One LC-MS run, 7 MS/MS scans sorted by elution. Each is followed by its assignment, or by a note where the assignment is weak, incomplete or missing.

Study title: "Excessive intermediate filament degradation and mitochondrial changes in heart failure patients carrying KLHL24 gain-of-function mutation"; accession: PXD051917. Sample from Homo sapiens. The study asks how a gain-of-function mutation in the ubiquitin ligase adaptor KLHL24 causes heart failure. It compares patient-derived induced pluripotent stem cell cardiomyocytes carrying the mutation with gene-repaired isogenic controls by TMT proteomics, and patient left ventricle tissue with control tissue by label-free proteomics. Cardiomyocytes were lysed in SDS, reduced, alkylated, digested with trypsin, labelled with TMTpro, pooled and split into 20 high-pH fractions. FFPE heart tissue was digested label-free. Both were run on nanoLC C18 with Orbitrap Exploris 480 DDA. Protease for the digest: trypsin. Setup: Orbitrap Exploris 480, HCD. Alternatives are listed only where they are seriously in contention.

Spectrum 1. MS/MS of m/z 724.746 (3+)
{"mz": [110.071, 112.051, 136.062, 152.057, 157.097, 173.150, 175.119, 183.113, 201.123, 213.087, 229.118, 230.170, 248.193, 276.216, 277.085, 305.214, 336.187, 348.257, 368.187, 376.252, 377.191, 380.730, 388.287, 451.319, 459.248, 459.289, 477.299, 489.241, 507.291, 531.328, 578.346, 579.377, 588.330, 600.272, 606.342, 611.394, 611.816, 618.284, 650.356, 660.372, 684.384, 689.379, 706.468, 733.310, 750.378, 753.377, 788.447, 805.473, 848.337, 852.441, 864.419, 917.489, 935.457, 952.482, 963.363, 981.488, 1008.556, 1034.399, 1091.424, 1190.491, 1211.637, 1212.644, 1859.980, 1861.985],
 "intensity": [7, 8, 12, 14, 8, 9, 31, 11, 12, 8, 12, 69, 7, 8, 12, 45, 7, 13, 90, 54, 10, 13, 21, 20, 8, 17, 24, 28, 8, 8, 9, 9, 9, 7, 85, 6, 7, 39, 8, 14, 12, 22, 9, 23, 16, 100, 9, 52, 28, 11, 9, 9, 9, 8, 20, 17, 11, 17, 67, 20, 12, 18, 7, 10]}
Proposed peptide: [+304.2071]-AMQN[+0.9840]NAK[+304.2071]PEQK[+304.2071] (prob. 95%)
Peak labels:
intact tag 305.214
a1 348.257
b1 376.252
y1 451.319
b2 507.291
y2 579.377
b7^2+ 684.384
b4 750.378
y4-17 788.447
y4 805.473
b5 864.419
b6 935.457

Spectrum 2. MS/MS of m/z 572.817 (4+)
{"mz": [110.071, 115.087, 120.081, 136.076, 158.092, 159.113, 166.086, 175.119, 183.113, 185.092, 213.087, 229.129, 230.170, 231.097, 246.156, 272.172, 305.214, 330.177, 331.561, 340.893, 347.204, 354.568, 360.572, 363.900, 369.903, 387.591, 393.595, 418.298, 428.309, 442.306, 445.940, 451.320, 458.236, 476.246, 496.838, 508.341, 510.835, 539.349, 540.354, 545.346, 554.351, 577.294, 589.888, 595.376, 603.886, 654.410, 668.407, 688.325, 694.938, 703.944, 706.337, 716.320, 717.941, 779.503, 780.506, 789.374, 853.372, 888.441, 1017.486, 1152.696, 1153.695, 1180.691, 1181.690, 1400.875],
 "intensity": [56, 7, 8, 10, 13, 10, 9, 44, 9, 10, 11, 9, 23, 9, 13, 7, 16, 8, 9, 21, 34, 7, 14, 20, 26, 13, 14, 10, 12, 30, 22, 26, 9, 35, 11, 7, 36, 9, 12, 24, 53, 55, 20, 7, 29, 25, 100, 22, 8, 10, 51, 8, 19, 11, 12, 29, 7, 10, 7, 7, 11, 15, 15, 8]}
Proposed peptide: [+304.2071]-LVRPLHSVEVM[+15.9949]ETETAR via the M+1 peak (prob. 99%)
Peak labels:
imm(H) 110.071
y1-17 158.092
y1 175.119
internal ET-18 213.087
y2-17 229.129
internal ET 231.097
y2 246.156
intact tag 305.214
y3-17 330.177
b6^3+ 340.893
y3 347.204
b7^3+ 369.903
b1 418.298
b5^2+ 442.306
b9^3+ 445.940
y4-18 458.236
y4 476.246
b6^2+ 510.835
b7-18^2+ 545.346
b7^2+ 554.351
y5 577.294
b8-17^2+ 595.376
b8^2+ 603.886
b9^2+ 668.407
y6-18 688.325
y6 706.337
b10^2+ 717.941
y7-64 789.374
y7 853.372
y8-64 888.441
y9-64 1017.486

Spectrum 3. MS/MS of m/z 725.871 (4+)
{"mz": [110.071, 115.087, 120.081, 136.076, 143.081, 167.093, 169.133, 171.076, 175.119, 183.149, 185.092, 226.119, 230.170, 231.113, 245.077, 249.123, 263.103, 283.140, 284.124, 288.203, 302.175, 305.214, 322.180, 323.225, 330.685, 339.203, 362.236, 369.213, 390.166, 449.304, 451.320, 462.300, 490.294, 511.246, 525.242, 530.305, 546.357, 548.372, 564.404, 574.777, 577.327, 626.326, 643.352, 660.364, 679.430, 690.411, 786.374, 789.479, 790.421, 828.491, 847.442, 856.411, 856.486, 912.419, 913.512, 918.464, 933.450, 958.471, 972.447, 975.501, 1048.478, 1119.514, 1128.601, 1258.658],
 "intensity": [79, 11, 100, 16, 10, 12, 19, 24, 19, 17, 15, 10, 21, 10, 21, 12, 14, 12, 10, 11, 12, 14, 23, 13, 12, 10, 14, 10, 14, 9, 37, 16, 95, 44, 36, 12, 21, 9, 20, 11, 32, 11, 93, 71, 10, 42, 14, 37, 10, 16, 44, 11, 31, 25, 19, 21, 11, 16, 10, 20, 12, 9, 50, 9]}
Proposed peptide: [+304.2071]-GQP[+15.9949]GPVGP[+15.9949]QGYNGPP[+15.9949]GLQGFP[+15.9949]GLQGR (prob. 20%); [+304.2071]-GQP[+15.9949]GPVGPQGYNGP[+15.9949]P[+15.9949]GLQGFP[+15.9949]GLQGR (prob. 20%)
These differ only in where the modification sits.
Peak labels (best match):
imm(F) 120.081
imm(Y) 136.076
internal P[+15.9949]G-28 143.081
internal P[+15.9949]G 171.076
y1 175.119
intact tag 305.214
y6^2+ 322.180
b1 362.236
a2 462.300
b2 490.294
y5 530.305
y6-17 626.326
y6 643.352
b4 660.364
y7 790.421
a6 828.491
y8 847.442
b6 856.486
b7 913.512
y9-17 958.471
y9 975.501
y12 1258.658

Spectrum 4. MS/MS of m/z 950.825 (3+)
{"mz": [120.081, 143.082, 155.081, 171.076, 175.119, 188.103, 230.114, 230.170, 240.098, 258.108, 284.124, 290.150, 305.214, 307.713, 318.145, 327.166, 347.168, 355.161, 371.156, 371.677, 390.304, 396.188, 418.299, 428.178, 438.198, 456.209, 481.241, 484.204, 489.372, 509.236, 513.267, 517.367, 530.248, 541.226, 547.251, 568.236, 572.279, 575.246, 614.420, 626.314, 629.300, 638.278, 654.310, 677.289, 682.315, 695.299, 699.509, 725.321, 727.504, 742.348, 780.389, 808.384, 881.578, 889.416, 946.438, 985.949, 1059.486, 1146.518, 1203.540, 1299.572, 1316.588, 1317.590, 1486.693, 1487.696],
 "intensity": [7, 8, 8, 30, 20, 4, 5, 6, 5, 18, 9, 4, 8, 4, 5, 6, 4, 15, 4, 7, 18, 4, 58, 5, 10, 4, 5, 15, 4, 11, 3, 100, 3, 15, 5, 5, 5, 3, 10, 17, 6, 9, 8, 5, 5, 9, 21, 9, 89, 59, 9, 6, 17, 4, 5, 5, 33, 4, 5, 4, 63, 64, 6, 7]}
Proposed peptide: [+304.2071]-IVPLPGP[+15.9949]P[+15.9949]GAEGLP[+15.9949]GSP[+15.9949]GFP[+15.9949]GPQGDR (prob. 65%); [+304.2071]-IVPLP[+15.9949]GPP[+15.9949]GAEGLP[+15.9949]GSP[+15.9949]GFP[+15.9949]GPQGDR (prob. 5%)
These differ only in where the modification sits.
Peak labels (best match):
imm(F) 120.081
internal GP[+15.9949]-28 143.082
internal PG 155.081
internal GP[+15.9949] 171.076
y1 175.119
internal GAE-18 240.098
internal GAE 258.108
internal GP[+15.9949]P[+15.9949] 284.124
y2 290.150
intact tag 305.214
internal P[+15.9949]GF 318.145
y3 347.168
internal P[+15.9949]P[+15.9949]GA 355.161
internal P[+15.9949]GAE 371.156
y7^2+ 371.677
a1 390.304
internal P[+15.9949]GPQ 396.188
b1 418.299
internal P[+15.9949]GAEG 428.178
internal PGP[+15.9949]P[+15.9949]G 438.198
internal P[+15.9949]P[+15.9949]GAE 484.204
a2 489.372
internal PGP[+15.9949]P[+15.9949]GA 509.236
b2 517.367
y10^2+ 530.248
internal P[+15.9949]P[+15.9949]GAEG 541.226
internal P[+15.9949]GPQGD 568.236
y5 572.279
internal P[+15.9949]GSP[+15.9949]GF 575.246
b3 614.420
y6 629.300
a4 699.509
y7-17 725.321
b4 727.504
y7 742.348
b6 881.578
y8 889.416
y9 946.438
y10 1059.486
y11 1146.518
y12 1203.540
y13-17 1299.572
y13 1316.588
y13 isotope 1317.590
y15 1486.693
y15 isotope 1487.696

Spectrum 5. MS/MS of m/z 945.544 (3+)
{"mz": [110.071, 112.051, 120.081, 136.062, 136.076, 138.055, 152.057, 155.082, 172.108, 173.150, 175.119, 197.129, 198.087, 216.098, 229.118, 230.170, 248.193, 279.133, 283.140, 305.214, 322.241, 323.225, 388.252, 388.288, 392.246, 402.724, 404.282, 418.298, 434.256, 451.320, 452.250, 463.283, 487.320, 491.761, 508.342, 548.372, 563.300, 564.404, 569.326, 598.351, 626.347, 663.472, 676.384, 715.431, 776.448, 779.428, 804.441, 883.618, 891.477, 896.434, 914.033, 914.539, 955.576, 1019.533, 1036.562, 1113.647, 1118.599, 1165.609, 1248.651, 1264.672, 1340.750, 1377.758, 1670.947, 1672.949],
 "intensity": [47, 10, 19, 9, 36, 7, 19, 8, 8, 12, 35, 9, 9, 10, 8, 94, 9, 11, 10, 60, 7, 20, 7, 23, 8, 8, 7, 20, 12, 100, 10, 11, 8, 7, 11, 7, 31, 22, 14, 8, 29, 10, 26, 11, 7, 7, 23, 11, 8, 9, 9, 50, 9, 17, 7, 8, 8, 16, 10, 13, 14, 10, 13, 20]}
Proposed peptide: [+304.2071]-EELQSQVELLNSFEK[+304.2071]K[+304.2071] via the M+1 peak (prob. 99%)
Peak labels:
imm(F) 120.081
intact tag 305.214
b1 434.256
y1 451.320
b2 563.300
b3 676.384
a4 776.448
b4 804.441
y2 883.618
b5 891.477
b6 1019.533
b7 1118.599

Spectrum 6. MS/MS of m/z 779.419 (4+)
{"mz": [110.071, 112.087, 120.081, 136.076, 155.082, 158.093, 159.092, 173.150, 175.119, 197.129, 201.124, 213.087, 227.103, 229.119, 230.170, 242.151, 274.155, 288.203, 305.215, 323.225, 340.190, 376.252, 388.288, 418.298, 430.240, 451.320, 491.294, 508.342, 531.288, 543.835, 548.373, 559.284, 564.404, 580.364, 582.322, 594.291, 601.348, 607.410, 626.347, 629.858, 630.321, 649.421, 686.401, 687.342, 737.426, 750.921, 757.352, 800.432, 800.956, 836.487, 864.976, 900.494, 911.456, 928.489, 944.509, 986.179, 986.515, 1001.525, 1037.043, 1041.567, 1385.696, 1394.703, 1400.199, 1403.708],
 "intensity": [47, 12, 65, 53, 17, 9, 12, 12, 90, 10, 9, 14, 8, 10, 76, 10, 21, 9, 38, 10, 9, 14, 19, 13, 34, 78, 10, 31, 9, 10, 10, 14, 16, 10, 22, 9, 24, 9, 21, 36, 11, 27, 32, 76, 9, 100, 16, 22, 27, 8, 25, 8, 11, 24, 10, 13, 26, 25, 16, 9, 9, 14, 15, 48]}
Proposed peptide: [+304.2071]-WYK[+304.2071]DGLEVEASDALQLGAEGPTR via the M+1 peak (prob. 99%)
Peak labels:
imm(R-17) 112.087
imm(Y) 136.076
internal GP 155.082
y1-17 158.093
imm(W) 159.092
y1 175.119
internal EV-28 201.124
internal EV 229.119
internal LQ 242.151
intact tag 305.215
y4 430.240
b1 491.294
b3^2+ 543.835
y5 559.284
b4^2+ 601.348
b5^2+ 629.858
y6 630.321
b6^2+ 686.401
y7 687.342
b7^2+ 750.921
y8 800.432
b9^2+ 864.976
b10^2+ 900.494
y9-17 911.456
y9 928.489
b12^2+ 1001.525
b13^2+ 1037.043
y10 1041.567
y14 1385.696

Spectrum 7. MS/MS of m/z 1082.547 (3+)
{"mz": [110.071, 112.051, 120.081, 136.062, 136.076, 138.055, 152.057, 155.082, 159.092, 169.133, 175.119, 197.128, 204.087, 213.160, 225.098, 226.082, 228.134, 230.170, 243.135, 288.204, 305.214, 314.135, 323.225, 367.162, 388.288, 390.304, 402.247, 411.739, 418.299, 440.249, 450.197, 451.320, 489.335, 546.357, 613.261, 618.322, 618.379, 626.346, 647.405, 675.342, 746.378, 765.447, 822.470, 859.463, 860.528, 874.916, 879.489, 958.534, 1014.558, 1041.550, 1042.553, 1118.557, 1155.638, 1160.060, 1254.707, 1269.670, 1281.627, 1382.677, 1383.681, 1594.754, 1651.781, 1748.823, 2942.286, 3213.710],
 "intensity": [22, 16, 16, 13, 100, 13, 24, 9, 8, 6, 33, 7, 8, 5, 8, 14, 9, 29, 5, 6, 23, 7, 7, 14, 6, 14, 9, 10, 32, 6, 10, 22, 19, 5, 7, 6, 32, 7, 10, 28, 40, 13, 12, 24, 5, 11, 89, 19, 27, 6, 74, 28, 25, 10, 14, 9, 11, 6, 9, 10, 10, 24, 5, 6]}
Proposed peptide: [+304.2071]-IAEFGGYIVQNPGPDTYC[+57.0215]VIAGSENIR via the M+1 peak (prob. 98%)
Peak labels:
imm(F) 120.081
imm(Y) 136.076
internal PG 155.082
y1 175.119
internal IV 213.160
internal VQ 228.134
y2 288.204
intact tag 305.214
internal PDT 314.135
internal PGPD 367.162
a1 390.304
y3 402.247
b1 418.299
b2 489.335
y5 618.322
b3 618.379
y6 675.342
y7 746.378
b4 765.447
b5 822.470
y8 859.463
y16^2+ 874.916
b6 879.489
y9 958.534
a7 1014.558
b7 1042.553
y10 1118.557
b8 1155.638
b9 1254.707
y11 1281.627
y12 1382.677
y12 isotope 1383.681
y14 1594.754
y15 1651.781
y16 1748.823